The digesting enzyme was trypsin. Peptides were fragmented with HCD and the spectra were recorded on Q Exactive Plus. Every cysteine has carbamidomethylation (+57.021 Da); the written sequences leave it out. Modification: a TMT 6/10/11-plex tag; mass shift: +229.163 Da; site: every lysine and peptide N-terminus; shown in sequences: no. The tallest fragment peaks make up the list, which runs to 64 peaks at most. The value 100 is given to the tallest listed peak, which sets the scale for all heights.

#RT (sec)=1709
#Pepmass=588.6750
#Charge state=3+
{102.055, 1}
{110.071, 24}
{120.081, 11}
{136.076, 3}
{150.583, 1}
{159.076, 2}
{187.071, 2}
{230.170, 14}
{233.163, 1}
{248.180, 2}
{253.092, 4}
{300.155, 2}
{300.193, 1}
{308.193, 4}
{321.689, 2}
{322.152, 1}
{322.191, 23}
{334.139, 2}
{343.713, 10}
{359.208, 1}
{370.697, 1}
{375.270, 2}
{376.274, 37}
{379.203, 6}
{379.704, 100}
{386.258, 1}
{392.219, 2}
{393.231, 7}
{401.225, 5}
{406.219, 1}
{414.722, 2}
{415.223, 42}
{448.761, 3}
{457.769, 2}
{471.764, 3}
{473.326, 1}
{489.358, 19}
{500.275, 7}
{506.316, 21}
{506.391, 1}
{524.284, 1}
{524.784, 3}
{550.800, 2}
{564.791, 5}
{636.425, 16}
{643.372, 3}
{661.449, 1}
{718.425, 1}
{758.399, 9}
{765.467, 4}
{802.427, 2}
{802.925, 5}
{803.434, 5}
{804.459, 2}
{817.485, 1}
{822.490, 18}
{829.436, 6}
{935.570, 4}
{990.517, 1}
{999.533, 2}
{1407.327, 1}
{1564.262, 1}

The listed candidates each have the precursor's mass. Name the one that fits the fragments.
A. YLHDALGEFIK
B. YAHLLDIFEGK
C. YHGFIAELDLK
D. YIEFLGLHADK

It is A, YLHDALGEFIK.

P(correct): 0.99
Peak labels:
102.055 → E immonium
110.071 → H immonium
120.081 → F immonium
136.076 → Y immonium
159.076 → int(DA-CO)
187.071 → int(DA)
230.170 → cleaved tag
253.092 → int(HD)
300.155 → int(DAL)
322.191 → b3++
334.139 → int(GEF)
370.697 → b4-H2O++
376.274 → y1
379.704 → b4++
393.231 → b1
406.219 → b5-H2O++
415.223 → b5++
471.764 → b6++
489.358 → y2
500.275 → b7++
506.316 → b2
564.791 → b8++
636.425 → y3
643.372 → b3
758.399 → b4
765.467 → y4
822.490 → y5
829.436 → b5
935.570 → y6
999.533 → b7